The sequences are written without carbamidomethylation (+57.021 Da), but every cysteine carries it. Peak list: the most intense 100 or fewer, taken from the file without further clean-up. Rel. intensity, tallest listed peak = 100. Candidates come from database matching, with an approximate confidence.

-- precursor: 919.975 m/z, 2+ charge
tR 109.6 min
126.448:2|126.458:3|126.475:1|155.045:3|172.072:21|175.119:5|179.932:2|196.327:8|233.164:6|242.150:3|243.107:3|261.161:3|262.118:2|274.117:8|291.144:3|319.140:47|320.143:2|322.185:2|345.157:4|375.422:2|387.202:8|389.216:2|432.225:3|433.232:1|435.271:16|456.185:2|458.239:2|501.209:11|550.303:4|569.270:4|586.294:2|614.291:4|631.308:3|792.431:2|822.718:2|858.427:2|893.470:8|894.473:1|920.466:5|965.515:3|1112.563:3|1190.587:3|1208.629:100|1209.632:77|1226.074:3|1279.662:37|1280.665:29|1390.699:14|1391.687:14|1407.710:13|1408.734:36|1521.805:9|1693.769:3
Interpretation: GNFIQAPFATLEDLFR (prob. 0.99)
PTMs: none
Formula: C86H127N21O24
Monoisotopic mass: 1837.9363 Da
Backbone bonds with an ion: 11 of 15
Residues whose order the peaks leave open: G1-N2, P7-A9, L11-E12
Assigned peaks: 155.045 = b2-NH3; 172.072 = b2; 175.119 = y1; 233.164 = int. FI-CO; 242.150 = int. IQ; 261.161 = int. FI; 262.118 = int. NF; 291.144 = a3; 319.140 = b3; 320.143 = b3+i; 322.185 = y2; 387.202 = int. APFA; 389.216 = int. FIQ; 432.225 = b4; 433.232 = b4+i; 435.271 = y3; 550.303 = y4; 614.291 = b6-NH3; 631.308 = b6; 792.431 = y6; 858.427 = b8-NH3; 893.470 = y7; 894.473 = y7+i; 1208.629 = y10; 1209.632 = y10+i; 1279.662 = y11; 1280.665 = y11+i; 1390.699 = y12-NH3; 1407.710 = y12

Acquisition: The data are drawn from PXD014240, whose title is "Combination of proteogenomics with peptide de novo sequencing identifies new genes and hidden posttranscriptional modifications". Sample origin: Sordaria macrospora. Sample details: strain: R19027 (wild type); genotype: wild type; genome: PRJNA391581; material: mycelium; time: 7 days; medium: BMM liquid medium; method: trypsin digestion, pH 8. Enzyme: trypsin.